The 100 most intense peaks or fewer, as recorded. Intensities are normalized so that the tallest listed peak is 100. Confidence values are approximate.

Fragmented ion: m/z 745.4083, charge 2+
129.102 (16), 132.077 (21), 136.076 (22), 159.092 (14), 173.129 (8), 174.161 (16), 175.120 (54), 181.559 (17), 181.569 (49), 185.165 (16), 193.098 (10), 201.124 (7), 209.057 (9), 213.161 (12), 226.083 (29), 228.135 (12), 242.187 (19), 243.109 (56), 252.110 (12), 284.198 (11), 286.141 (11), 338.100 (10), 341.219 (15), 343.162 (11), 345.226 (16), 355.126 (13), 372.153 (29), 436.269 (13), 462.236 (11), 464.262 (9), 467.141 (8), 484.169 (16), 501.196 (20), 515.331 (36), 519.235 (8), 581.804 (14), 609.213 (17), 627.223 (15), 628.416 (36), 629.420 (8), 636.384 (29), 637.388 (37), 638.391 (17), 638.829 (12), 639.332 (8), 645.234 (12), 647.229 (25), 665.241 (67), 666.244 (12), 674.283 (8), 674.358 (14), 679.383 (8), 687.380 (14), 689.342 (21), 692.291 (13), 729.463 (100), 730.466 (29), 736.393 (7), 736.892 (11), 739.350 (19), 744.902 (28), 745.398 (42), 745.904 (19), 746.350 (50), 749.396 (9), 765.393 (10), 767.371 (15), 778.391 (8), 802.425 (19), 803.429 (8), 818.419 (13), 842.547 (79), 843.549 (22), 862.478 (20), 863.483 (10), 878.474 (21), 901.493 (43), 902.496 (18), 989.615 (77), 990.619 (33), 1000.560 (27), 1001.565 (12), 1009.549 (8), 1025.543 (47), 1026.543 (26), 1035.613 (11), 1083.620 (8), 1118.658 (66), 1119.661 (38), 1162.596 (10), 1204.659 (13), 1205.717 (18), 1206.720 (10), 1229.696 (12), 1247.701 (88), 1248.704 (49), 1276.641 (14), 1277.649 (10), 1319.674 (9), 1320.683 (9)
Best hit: NQEEFLTIK(ac)K(ac)R - good, 90%
Molecular formula: C66H108N18O21; Precursor error: +5.6 ppm; Explained intensity: 42%; Cleavages seen: 9 of 10; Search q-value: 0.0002; Species: Saccharomyces cerevisiae; Measured neutral mass: 1488.802 Da; Order taken from the database: N1-Q2
Peak annotations:
m/z 729.463: y5
m/z 1247.701: y9
m/z 842.547: y6
m/z 989.615: y7
m/z 1118.658: y8
m/z 243.109: b2
m/z 175.120: y1
m/z 1248.704: y9 iso1
m/z 1119.661: y8 iso1
m/z 515.331: y3
m/z 628.416: y4
m/z 990.619: y7 iso1
m/z 226.083: b2-NH3
m/z 372.153: b3
m/z 730.466: y5 iso1
m/z 843.549: y6 iso1
m/z 501.196: b4
m/z 345.226: y2
m/z 484.169: b4-NH3
m/z 355.126: b3-NH3
m/z 1229.696: y9-H2O
m/z 736.892: parent-NH3 2+
m/z 629.420: y4 iso1
m/z 679.383: y10-H2O 2+

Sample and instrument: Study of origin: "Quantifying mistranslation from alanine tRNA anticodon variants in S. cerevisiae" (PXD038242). Sample organism: Saccharomyces cerevisiae. Experimental condition: material: cells; medium: medium lacking leucine and uracil. Enzyme: trypsin. MS/MS on Orbitrap Eclipse, fragmentation by HCD.